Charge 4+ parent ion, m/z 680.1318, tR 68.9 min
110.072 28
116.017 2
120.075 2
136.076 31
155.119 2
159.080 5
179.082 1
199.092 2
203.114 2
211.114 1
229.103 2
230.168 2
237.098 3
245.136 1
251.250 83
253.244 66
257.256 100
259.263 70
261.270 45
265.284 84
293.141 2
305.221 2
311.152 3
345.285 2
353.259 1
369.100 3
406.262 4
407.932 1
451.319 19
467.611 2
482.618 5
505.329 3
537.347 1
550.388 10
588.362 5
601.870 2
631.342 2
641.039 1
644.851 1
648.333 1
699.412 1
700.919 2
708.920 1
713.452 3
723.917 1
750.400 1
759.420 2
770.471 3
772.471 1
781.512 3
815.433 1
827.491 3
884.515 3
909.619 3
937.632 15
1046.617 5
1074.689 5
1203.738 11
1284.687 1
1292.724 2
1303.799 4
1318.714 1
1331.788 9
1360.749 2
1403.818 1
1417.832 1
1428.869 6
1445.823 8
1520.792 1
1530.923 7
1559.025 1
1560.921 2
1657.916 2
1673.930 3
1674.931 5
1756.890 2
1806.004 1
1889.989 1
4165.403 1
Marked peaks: 136.076: Imm-Y | 110.072: Imm-H | 451.319: y1 | 937.632: b3 | 1203.738: b5 | 550.388: y2 | 1331.788: b6 | 1445.823: b7 | 1674.931: b9 13C | 1074.689: b4 | 482.618: b7 3+ | 1303.799: a6 | 406.262: b1 | 884.515: y6 | 1673.930: b9 | 713.452: y3 | 505.329: b2 | 770.471: y4 | 827.491: y5 | 699.412: internal K[TMTpro]HE | 1417.832: a7
Possible identities:
- [TMTpro]-TVK[TMTpro]HEQNIDC[Carbamidomethyl]GGGYVK[TMTpro] 0.90
Modifications: a TMTpro tag on the N-terminus, a TMTpro tag on K3, carbamidomethylation on C10 and a TMTpro tag on K16; Error: +7.1 ppm; Bonds covered: 14 of 15; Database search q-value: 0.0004

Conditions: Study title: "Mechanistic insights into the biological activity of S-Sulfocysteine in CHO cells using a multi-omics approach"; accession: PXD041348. Sample origin: Cricetulus griseus. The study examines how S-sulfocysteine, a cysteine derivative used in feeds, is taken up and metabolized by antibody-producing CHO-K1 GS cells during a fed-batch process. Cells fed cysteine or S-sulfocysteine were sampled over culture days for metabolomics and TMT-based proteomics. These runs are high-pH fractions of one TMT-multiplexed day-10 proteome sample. Sample details: run type: fraction series; strain: CHO-K1 GS; material: cells; extract: tryptic peptides, high pH reversed-phase fraction; fraction: fraction 3. Peptides were generated by digestion with trypsin. The instrument used was timsTOF Pro.